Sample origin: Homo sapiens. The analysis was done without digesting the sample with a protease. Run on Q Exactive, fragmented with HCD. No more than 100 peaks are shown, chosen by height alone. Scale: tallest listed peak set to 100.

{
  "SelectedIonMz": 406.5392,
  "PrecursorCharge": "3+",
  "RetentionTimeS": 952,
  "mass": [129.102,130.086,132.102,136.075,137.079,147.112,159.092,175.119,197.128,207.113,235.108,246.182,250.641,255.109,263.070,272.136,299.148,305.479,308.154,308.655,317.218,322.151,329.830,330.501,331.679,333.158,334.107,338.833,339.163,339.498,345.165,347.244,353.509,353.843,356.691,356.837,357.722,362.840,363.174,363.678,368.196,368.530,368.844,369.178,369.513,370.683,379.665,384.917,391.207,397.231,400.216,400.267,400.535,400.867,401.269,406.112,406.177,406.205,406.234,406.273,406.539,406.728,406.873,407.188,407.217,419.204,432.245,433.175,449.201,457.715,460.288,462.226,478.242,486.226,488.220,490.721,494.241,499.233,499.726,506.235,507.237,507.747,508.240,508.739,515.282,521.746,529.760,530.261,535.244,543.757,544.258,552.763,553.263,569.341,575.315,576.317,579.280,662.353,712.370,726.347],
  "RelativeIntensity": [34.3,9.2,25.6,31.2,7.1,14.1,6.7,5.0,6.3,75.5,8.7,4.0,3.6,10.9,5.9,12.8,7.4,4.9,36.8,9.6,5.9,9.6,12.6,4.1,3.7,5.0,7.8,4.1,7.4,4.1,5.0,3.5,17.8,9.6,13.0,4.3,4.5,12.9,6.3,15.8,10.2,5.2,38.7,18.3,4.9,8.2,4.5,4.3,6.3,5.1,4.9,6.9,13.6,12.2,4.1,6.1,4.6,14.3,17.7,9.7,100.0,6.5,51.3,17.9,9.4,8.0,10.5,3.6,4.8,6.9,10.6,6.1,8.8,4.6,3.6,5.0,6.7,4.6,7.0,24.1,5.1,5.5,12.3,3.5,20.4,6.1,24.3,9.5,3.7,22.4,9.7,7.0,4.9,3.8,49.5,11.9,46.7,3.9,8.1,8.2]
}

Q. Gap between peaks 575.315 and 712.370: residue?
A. A difference of 137.055 is observed; it matches histidine (H), residue mass 137.059.

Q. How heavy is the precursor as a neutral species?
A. (m/z − 1.00728) × 3 = 1216.596 Da.

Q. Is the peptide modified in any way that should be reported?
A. No.

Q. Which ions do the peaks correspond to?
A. 132.102 y1 | 460.288 y4 | 575.315 y5 | 712.370 y6 | 356.691 y6²⁺ | 368.196 y9³⁺ | 272.136 b2 | 419.204 b3 | 506.235 b4 | 322.151 b5²⁺ | 379.665 b6²⁺ | 457.715 b7²⁺ | 508.240 b8²⁺ | 543.757 b9²⁺ | 255.109 b2-NH3 | 488.220 b4-H2O | 449.201 b7-NH3²⁺ | 499.233 b8-H2O²⁺ | 499.726 b8-NH3²⁺ | 535.244 b9-NH3²⁺ | 391.207 a3 | 478.242 a4 | 400.535 parent-H2O³⁺ | 406.539 parent³⁺ | 368.530 y9³⁺ isotope | 400.867 parent-H2O³⁺ isotope | 406.873 parent³⁺ isotope | 507.237 b4 isotope | 508.739 b8²⁺ isotope | 544.258 b9²⁺ isotope | 576.317 y5 isotope

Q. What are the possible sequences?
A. DRFSHDRTAL [0.99]